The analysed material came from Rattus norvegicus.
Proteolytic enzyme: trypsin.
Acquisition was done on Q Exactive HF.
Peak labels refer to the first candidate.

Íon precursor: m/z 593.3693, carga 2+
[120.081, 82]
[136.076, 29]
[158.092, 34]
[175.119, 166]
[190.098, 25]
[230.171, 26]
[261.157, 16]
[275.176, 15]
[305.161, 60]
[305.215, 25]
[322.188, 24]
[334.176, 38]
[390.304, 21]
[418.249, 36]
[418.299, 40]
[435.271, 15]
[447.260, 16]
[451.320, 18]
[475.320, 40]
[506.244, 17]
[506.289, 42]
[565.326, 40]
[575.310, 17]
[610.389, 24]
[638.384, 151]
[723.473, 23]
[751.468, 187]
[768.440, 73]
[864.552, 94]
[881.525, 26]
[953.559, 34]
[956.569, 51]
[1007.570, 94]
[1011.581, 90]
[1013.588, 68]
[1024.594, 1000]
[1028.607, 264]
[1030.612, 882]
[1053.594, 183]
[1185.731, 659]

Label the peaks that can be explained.
y(1) (175.119), y(2) (322.188), y(3) (435.271), y(6) (768.440), b(1) (418.299), b(2) (475.320), b(3) (638.384), b(4) (751.468), b(5) (864.552), y(1)-NH3 (158.092), y(2)-NH3 (305.161), y(3)-NH3 (418.249), a(1) (390.304), a(3) (610.389), a(4) (723.473), p (1185.731), internal-GYL (334.176), internal-GYLL (447.260), imm(F) (120.081), imm(Y) (136.076), whole tag (305.215)

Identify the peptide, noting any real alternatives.
[TMTpro]-LGYLLFR
Confidence: very strong

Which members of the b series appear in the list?
b1, b2, b3, b4 and b5.

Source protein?
Beta-adrenergic receptor kinase 1 (Grk2, P26817), residues 63 to 69.